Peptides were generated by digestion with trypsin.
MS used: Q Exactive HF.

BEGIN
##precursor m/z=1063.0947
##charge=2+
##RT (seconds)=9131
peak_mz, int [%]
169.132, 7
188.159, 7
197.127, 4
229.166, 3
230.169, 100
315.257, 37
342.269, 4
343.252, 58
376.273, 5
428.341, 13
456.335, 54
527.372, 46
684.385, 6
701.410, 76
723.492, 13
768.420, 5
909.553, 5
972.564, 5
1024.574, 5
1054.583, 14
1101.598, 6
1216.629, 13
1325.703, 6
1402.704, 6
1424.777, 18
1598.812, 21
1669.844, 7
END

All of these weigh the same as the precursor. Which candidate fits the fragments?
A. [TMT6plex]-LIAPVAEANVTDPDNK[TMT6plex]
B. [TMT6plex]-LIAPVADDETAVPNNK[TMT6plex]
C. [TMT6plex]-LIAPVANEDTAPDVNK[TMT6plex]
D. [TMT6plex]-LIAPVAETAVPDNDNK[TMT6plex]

B
Count of matched b and y ions: 8 for A, 16 for B, 8 for C and 8 for D.

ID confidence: 99%
Ion assignments: [(169.132, "PV-CO internal"), (197.127, "PV internal"), (230.169, "tag ion"), (315.257, "a1"), (343.252, "b1"), (376.273, "y1"), (428.341, "a2"), (456.335, "b2"), (527.372, "b3"), (684.385, "y4-NH3"), (701.410, "y4"), (723.492, "b5"), (909.553, "b7"), (972.564, "y7"), (1024.574, "b8"), (1054.583, "prec-NH3++"), (1101.598, "y8"), (1216.629, "y9"), (1325.703, "b11"), (1402.704, "y11"), (1424.777, "b12"), (1598.812, "y13"), (1669.844, "y14")]